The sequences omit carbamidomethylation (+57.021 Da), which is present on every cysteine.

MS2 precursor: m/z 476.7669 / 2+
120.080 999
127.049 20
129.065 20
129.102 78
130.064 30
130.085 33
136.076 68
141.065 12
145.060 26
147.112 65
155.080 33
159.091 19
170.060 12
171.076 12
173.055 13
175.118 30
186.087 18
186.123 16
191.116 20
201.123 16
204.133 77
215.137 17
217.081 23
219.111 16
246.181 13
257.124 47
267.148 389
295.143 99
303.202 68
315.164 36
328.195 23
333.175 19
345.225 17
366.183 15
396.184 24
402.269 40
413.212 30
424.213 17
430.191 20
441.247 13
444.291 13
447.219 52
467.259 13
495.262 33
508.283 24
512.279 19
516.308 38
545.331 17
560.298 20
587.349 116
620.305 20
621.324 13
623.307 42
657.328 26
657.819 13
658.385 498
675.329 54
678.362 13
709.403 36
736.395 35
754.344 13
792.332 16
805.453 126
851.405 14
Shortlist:
1. FFAANVGVK | almost certain, 99%
Mods: none
Molecular formula: C46H69N11O11
Monoisotopic mass: 951.5178 Da
Intensity explained: 70%
Backbone bonds with an ion: 8 of 8
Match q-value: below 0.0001
Taxon: Caenorhabditis elegans
Observed mass: 951.519 Da
Peak labels: y1 +K = 147.112, y2 +V = 246.181, y3 +G = 303.202, y4 +V = 402.269, y5 +N = 516.308, y6 +A = 587.349, y7 +A = 658.385, y8 +F = 805.453, b2 +FF = 295.143, b3 +A = 366.183, y1-H2O = 129.102, y1-NH3 = 130.085, a2 = 267.148, int. AN = 186.087, int. FA-CO = 191.116, int. FA = 219.111, int. AAN = 257.124, imm F = 120.080

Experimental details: The biological source of the sample is Caenorhabditis elegans. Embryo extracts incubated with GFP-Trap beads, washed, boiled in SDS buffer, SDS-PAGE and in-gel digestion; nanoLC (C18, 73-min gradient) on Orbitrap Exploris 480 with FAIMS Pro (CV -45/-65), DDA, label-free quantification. The sample: material: embryos; treatment: heat stress (26 °C); extract: GFP-Trap immunoprecipitation. Digestion enzyme: trypsin. The instrument in this experiment was Orbitrap Exploris 480; ions were fragmented by HCD.